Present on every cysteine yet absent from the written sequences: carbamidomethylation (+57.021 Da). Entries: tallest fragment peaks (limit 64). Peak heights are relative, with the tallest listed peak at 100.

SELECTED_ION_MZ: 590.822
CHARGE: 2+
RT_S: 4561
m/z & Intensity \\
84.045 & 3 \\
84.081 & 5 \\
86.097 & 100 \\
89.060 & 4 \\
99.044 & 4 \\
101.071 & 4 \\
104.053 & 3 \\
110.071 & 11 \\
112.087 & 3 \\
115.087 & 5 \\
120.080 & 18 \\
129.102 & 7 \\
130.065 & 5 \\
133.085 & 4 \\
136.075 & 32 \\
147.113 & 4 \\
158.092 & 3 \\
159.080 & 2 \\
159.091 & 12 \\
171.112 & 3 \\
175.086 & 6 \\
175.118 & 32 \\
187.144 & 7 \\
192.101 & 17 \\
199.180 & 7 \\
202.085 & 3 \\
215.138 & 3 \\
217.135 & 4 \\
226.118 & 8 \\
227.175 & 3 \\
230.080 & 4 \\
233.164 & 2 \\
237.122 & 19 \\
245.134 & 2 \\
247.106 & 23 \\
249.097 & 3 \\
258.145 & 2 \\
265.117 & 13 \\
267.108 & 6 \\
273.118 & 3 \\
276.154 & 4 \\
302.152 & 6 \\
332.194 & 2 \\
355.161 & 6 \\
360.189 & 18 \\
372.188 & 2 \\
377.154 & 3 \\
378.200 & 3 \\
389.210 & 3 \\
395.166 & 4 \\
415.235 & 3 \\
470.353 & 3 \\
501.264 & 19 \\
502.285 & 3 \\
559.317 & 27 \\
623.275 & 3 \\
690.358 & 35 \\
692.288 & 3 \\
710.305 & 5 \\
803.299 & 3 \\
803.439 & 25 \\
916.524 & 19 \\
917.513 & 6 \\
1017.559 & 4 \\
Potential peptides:
#1 YTILMGLVDR (0.99)
Calculated monoisotopic mass: 1179.6322 Da
Share of listed intensity explained: 65%
Bonds covered: 6 of 9
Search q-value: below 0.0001
Observed mass: 1179.629 Da
Peak annotations: {"y1": 175.118, "y3": 389.210, "y5": 559.317, "y6": 690.358, "y7": 803.439, "y8": 916.524, "b2": 265.117, "b3": 378.200, "y1-NH3": 158.092, "y2-NH3": 273.118, "y3-NH3": 372.188, "b2-H2O": 247.106, "b3-H2O": 360.189, "a2": 237.122, "int. GL": 171.112, "int. TI-CO": 187.144, "int. IL-CO": 199.180, "int. TI": 215.138, "int. IL": 227.175, "int. LMG": 302.152, "int. ILMG": 415.235, "Imm-L/I": 86.097, "Imm-M": 104.053, "Imm-R-NH3": 112.087, "Imm-Y": 136.075}
Apparently also in the isolation window: EHQIDSILFWPQEK [z=3] - y1 147.113, b2 267.108, y2 276.154, b3 395.166, y4 501.264, b5 623.275, b6 710.305

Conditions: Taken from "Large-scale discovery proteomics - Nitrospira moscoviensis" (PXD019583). The biological source of the sample is Nitrospira moscoviensis. Experimental condition: run type: fraction series; strain: M-1; genome: NZ_CP011801.1; material: cells; medium: NOB mineral salts medium with nitrite; setting: membrane bioreactor, steady state; extract: soluble protein fraction, high pH reversed-phase fractionated; fraction: high pH fraction 8. The proteins had been digested by trypsin. The experiment used Q Exactive as its mass spectrometer.